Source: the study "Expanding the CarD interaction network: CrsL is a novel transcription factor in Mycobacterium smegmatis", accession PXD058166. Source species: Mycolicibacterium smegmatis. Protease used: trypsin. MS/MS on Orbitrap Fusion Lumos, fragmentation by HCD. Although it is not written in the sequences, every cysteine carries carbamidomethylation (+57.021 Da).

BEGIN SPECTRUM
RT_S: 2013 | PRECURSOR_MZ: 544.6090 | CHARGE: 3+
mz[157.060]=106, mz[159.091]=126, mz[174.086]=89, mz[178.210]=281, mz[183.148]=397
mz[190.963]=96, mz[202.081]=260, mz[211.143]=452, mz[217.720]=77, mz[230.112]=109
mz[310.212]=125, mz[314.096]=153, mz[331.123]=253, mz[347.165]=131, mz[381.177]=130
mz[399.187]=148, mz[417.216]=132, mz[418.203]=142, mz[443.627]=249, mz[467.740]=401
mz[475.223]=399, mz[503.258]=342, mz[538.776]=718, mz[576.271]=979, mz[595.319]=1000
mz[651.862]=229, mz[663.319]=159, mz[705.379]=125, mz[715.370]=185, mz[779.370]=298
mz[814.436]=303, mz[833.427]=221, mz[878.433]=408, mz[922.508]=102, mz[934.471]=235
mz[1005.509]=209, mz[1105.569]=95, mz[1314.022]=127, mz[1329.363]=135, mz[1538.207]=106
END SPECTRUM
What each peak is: 159.091 (Imm-W) | 174.086 (y3++) | 347.165 (y3) | 418.203 (y4) | 475.223 (y5) | 576.271 (y6) | 663.319 (b13-NH3++)
Proposed peptide: TKDWLQNGLTGAGRD [very likely]
Modified residues: none; Chemical formula: C69H110N22O24; Mass error: -0.7 ppm; Bonds covered: 4 of 14; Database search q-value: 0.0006; From protein: Glycerophosphoryl diester phosphodiesterase (glpQ1, I7GFR9); Position in protein: 267-281; Organism: Mycolicibacterium smegmatis; Neutral mass: 1630.805 Da; Order taken from the database: T1-L9, G13-D15
Probably mixed in: SNEILAATGIDKNMR (3+), giving 202.081 (b2) | 331.123 (b3) | 833.427 (y7) | 934.471 (y8) | 1005.509 (y9)